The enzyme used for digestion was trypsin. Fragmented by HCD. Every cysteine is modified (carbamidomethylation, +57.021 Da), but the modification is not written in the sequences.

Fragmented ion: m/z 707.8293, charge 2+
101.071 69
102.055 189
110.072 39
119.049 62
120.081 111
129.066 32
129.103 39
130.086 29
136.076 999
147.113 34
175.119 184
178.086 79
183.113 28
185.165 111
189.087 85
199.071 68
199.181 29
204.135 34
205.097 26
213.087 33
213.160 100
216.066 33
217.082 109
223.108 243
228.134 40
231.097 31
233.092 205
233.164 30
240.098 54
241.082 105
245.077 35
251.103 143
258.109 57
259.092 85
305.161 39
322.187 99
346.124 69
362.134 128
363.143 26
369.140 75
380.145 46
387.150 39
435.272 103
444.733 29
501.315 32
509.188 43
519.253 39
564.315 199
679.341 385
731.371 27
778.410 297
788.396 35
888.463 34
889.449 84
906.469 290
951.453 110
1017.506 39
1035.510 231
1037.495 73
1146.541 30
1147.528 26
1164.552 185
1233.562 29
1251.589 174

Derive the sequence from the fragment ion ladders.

A neutral mass of 1413.644 Da follows from the precursor at m/z 707.8293 with charge 2+.

y series (read from the C-terminus; start 19.018, water plus a proton):
y1 175.119: +156.101 = R
y2 322.187: +147.068 = F
y3 435.272: +113.085 = L/I
y4 564.315: +129.043 = E
y5 679.341: +115.026 = D
y6 778.410: +99.069 = V
y7 906.469: +128.059 = Q
y8 1035.510: +129.041 = E
y9 1164.552: +129.042 = E
y10 1251.589: +87.037 = S
Mass difference, last y ion to MH+: 163.06 = Y

Starting from a proton (1.007), the b series reads from the N-terminus:
b2 251.103: +250.096 = a gap that could be S + Y
b3 380.145: +129.042 = E
b4 509.188: +129.043 = E

The peptide YSEEQVDELFR is the match, with a theoretical mass of 1413.641 Da. Note that the steps do not separate L from I.

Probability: 99%
Ions assigned:
- 175.119: y1
- 322.187: y2
- 435.272: y3
- 564.315: y4
- 679.341: y5
- 778.410: y6
- 906.469: y7
- 1035.510: y8
- 1164.552: y9
- 1251.589: y10
- 251.103: b2
- 380.145: b3
- 509.188: b4
- 305.161: y2-NH3
- 888.463: y7-H2O
- 889.449: y7-NH3
- 444.733: y7-H2O^2
- 1017.506: y8-H2O
- 1146.541: y9-H2O
- 1147.528: y9-NH3
- 233.092: b2-H2O
- 362.134: b3-H2O
- 223.108: a2
- 189.087: int(SE-CO)
- 199.071: int(SE-H2O)
- 217.082: int(SE)
- 228.134: int(QV)
- 231.097: int(EE-CO)
- 240.098: int(EQ-H2O)
- 241.082: int(EE-H2O)
- 245.077: int(DE)
- 258.109: int(EQ)
- 259.092: int(EE)
- 346.124: int(SEE)
- 369.140: int(EEQ-H2O)
- 387.150: int(EEQ)
- 101.071: imm. Q
- 102.055: imm. E
- 120.081: imm. F
- 136.076: imm. Y